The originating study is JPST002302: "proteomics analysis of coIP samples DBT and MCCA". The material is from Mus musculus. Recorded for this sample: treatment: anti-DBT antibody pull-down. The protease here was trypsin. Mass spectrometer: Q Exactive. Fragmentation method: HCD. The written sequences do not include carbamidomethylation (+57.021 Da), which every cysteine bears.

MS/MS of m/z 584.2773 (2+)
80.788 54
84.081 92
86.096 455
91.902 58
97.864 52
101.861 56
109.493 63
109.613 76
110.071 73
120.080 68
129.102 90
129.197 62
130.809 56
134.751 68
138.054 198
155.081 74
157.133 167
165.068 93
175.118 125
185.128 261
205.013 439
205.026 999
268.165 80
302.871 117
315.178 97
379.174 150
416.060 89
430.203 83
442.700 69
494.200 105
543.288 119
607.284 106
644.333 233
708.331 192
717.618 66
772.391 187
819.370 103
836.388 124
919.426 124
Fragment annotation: y1 +R 175.118, y3 +M[+15.9949]G 379.174, y4 +D 494.200, y5 +L 607.284, y6 +T 708.331, y7 +Q 836.388, b2 +IA 185.128, y3-CH4SO 315.178, y4-CH4SO 430.203, y5-CH4SO 543.288, y6-CH4SO 644.333, y7-CH4SO 772.391, y7-NH3 819.370, y8-CH4SO 919.426, b3-CH4SO 268.165, a2 157.133, imm. L/I 86.096
Candidates, best first:
- IAM[+15.9949]QTLDM[+15.9949]GR [firm, 99%]
Elemental formula: C46H82N14O17S2
Precursor mass error: -2.0 ppm
Cleavages seen: 7 of 9
Taxon: Mus musculus
Precursor neutral mass: 1166.540 Da
Stretches of unproven order: I1-A2, M8-G9